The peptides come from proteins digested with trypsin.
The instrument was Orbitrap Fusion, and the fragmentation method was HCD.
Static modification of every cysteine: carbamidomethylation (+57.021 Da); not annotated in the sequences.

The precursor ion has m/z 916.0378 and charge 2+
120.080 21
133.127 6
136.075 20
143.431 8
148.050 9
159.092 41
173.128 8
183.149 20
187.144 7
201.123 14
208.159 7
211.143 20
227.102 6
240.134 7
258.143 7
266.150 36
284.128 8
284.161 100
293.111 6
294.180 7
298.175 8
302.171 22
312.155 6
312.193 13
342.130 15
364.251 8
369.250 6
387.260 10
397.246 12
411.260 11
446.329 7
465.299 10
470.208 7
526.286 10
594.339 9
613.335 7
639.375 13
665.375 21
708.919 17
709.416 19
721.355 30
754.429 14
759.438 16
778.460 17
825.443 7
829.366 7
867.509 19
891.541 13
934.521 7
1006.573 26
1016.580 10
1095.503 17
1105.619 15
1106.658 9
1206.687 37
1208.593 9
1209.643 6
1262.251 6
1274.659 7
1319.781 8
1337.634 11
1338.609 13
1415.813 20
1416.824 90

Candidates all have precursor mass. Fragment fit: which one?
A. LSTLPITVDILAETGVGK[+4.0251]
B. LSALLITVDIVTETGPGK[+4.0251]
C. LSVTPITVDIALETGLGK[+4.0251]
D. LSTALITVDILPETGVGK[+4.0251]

Answer: A
How many b and y ions does each candidate match? 14 for A, 2 for B, 2 for C and 6 for D.

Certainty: secure, 99%
Fragment assignments:
y1-H2O+	133.127
a2+	173.128
internal LP-CO	183.149
b2+	201.123
y2+	208.159
internal LP	211.143
internal TGV-H2O	240.134
internal TGV	258.143
b3-H2O+	284.161
internal TLP-H2O	294.180
b3+	302.171
internal TLP	312.193
y4+	364.251
b4-H2O+	397.246
internal PITV	411.260
y5+	465.299
internal PITVD	526.286
y6+	594.339
internal PITVDI	639.375
y7+	665.375
y14++	708.919
y14++ 13C	709.416
y8+	778.460
y9+	891.541
y10+	1006.573
y12+	1206.687
y13+	1319.781
y14+	1416.824